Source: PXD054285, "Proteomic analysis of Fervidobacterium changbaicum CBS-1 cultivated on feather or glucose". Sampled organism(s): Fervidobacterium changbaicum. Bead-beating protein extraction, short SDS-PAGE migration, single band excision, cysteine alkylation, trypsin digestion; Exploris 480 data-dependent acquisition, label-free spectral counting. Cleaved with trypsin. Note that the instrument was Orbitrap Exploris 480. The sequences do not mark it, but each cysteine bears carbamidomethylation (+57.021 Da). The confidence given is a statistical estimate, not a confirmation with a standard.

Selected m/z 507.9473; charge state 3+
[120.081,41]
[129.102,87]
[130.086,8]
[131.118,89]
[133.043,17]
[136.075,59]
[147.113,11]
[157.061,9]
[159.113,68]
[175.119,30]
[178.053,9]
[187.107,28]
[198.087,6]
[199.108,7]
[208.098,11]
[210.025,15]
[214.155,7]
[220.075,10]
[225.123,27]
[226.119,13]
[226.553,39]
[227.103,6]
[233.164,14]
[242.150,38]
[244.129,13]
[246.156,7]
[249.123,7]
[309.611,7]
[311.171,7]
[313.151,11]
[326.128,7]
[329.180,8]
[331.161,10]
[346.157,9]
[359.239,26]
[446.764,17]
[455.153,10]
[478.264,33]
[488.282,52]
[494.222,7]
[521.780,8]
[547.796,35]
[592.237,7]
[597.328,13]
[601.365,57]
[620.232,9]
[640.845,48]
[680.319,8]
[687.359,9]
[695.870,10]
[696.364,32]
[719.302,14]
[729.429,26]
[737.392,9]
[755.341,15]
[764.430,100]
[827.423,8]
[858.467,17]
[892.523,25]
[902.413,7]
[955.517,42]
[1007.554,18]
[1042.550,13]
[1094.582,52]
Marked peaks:
y1 +R	175.119
y2 +A	246.156
y3 +L	359.239
y4 +E	488.282
y5 +I	601.365
y6 +Y	764.430
y7 +K	892.523
y7++	446.764
y8 +D	1007.554
y9 +S	1094.582
y9++	547.796
y10++ +V	597.328
y11++ +S	640.845
b2 +LQ	242.150
b3 +S	329.180
y12-H2O++	695.870
y12-NH3++	696.364
b2-NH3	225.123
b3-H2O	311.171
a2	214.155
int SV-CO	159.113
int SV	187.107
int DK	244.129
int SDK-H2O	313.151
int SDK	331.161
int SDKY	494.222
immonium Y	136.075
First choice: LQSVSDKYIELAR (99%)
Elemental formula: C67H112N18O22
Theoretical neutral mass: 1520.8199 Da
Share of listed intensity explained: 55%
Cleavages seen: 11 of 12
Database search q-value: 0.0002
Protein match: SLH domain-containing protein (CBS1_02230, A0ABX5QR12)
Position in protein: 504-516
Protein's organism: Fervidobacterium changbaicum
Precursor neutral mass: 1520.820 Da
Order not shown by the fragments: L1-Q2